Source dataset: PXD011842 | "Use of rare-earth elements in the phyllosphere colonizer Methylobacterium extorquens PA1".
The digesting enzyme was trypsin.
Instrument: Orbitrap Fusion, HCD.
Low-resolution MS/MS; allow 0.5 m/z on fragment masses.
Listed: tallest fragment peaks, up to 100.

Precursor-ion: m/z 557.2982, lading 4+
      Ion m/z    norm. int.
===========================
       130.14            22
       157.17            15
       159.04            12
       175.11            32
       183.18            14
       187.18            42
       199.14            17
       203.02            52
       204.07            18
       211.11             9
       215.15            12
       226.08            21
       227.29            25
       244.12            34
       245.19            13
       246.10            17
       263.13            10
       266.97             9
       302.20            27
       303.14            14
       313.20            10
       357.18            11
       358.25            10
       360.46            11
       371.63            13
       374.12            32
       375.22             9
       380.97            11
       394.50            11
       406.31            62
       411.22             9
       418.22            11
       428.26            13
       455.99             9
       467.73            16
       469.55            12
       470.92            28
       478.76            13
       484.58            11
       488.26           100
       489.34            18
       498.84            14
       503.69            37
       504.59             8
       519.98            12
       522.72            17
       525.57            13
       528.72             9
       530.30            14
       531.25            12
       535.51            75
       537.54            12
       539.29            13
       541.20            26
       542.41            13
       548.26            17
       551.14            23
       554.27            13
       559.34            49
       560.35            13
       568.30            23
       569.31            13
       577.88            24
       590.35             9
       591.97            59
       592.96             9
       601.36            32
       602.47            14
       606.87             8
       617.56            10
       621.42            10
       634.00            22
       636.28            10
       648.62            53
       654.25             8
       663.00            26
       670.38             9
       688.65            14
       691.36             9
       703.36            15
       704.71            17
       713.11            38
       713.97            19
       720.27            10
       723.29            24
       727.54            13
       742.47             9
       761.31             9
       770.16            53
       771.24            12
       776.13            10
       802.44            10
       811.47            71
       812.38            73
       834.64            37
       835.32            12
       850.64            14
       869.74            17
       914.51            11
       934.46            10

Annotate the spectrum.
[(175.11, "y1"), (187.18, "a2"), (215.15, "b2"), (246.10, "y2"), (374.12, "y3"), (375.22, "y3 M+1"), (488.26, "y4"), (489.34, "y4 M+1"), (522.72, "y9(2+)"), (535.51, "b9(2+)"), (559.34, "y5"), (560.35, "y5 M+1"), (591.97, "b10(2+)"), (648.62, "b11(2+)"), (713.11, "b12(2+)"), (720.27, "b6"), (770.16, "b13(2+)"), (802.44, "y7"), (834.64, "b14(2+)")]

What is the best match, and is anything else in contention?
TLPDRHVHLILENEANQAR
Chance of being right: 0.99

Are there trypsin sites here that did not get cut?
1 found, after R5.

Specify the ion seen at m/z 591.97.
m/z 591.97 corresponds to b10(2+), i.e. the first 10 residues (TLPDRHVHLI), charge 2+.